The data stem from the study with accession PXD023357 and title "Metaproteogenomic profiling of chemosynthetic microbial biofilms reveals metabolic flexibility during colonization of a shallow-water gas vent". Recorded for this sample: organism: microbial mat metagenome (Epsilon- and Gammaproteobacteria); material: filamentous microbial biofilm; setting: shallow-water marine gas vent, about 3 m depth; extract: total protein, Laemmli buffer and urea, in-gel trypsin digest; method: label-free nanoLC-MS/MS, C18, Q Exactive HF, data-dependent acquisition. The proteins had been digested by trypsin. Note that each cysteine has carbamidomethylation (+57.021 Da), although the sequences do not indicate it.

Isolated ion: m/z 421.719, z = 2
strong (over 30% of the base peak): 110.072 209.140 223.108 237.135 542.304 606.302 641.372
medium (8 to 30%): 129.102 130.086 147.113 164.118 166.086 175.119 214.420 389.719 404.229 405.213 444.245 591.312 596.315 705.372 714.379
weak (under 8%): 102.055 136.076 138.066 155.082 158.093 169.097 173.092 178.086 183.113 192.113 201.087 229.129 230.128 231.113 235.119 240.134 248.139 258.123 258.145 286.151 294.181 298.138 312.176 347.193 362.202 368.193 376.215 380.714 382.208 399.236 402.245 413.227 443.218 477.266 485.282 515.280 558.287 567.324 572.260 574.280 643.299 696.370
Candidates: {"HVGM[Oxidation]VQR": "95%"}
Calculated mass: 841.4229 Da | Share of listed intensity explained: 56% | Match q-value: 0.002 | Order not fixed by the main ion series: G3-M4, V5-Q6
Peak annotations:
175.119  y1 +R
402.245  y3 +VQ
606.302  y5 +GM[Oxidation]
705.372  y6 +V
237.135  b2 +HV
158.093  y1-NH3
286.151  y2-NH3
485.282  y4-CH4SO
542.304  y5-CH4SO
641.372  y6-CH4SO
209.140  a2
389.719  precursor-CH4SO++
110.072  immonium H